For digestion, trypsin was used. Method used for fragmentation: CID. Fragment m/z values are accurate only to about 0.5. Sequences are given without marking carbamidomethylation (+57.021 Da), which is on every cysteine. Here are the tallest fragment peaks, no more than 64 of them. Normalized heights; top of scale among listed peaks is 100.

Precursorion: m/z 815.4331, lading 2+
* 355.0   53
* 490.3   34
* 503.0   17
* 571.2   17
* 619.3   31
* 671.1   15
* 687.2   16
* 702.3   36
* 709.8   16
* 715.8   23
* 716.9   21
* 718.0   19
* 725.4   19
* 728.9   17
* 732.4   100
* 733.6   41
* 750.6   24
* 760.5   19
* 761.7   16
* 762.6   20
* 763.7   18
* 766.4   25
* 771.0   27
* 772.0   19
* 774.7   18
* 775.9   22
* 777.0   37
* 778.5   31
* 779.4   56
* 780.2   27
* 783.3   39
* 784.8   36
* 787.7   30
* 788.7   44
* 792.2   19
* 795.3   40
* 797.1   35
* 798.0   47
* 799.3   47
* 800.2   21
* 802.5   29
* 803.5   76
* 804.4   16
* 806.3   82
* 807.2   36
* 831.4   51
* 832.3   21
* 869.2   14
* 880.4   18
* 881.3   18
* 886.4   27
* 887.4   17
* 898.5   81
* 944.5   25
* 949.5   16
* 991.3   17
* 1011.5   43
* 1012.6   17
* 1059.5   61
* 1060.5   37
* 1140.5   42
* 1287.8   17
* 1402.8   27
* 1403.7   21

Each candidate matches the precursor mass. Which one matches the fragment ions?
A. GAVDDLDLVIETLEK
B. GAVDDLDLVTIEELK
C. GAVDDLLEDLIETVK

A
Matched b and y ions: 14 for A, 10 for B and 5 for C.

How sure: high
Ions assigned: y4 at 490.3, y5 at 619.3, y6 at 732.4, y7 at 831.4, y8 at 944.5, y9 at 1059.5, b6 at 571.2, b8 at 799.3, b9 at 898.5, b10 at 1011.5, b11 at 1140.5, b9-18 at 880.4, prec-18^2 at 806.3, b8 iso1 at 800.2, y7 iso1 at 832.3, b10 iso1 at 1012.6, y9 iso1 at 1060.5